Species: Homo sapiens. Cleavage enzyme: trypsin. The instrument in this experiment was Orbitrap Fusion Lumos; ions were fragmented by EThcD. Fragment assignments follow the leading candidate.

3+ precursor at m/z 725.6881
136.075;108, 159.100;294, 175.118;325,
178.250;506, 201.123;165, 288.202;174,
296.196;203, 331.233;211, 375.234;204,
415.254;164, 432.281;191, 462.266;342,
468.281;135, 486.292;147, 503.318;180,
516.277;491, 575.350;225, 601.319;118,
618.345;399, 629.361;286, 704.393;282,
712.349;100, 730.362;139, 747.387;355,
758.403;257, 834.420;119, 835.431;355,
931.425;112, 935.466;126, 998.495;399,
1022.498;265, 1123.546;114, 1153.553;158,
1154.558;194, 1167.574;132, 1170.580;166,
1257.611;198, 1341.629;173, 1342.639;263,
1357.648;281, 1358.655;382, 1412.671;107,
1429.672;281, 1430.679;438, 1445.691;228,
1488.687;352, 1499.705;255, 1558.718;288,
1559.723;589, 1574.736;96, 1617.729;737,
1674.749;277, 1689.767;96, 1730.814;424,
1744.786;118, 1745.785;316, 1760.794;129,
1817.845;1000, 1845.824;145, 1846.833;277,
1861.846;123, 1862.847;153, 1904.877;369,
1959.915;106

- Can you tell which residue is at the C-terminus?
  It is arginine (R).

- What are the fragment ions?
  - 136.075: imm(Y)
- 159.100: z1
- 175.118: y1
- 201.123: b2
- 288.202: y2
- 296.196: b3-H2O
- 331.233: c3
- 375.234: y3
- 415.254: b4
- 432.281: c4
- 462.266: y4
- 468.281: b5-H2O
- 486.292: b5
- 503.318: c5
- 575.350: y5
- 601.319: b6
- 618.345: c6
- 704.393: y6
- 712.349: b7-H2O
- 730.362: b7
- 747.387: c7
- 834.420: c8
- 835.431: y7
- 931.425: y17²⁺
- 935.466: c9
- 998.495: y8
- 1022.498: c10
- 1123.546: c11
- 1153.553: y10-NH3
- 1154.558: z10
- 1170.580: y10
- 1257.611: y11
- 1341.629: y12-NH3
- 1342.639: z12
- 1357.648: c13
- 1358.655: y12
- 1429.672: z13
- 1430.679: z13+H
- 1445.691: y13
- 1488.687: c14
- 1558.718: z14
- 1559.723: z14+H
- 1574.736: y14
- 1617.729: c15
- 1674.749: z15+H
- 1689.767: y15
- 1730.814: c16
- 1744.786: z16
- 1745.785: z16+H
- 1760.794: y16
- 1817.845: c17
- 1845.824: z17
- 1846.833: z17+H
- 1861.846: y17
- 1862.847: y17 iso1
- 1904.877: c18
- 1959.915: z18+H

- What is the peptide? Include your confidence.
  VTITADESTSTAYMELSSLR (confident, 99%)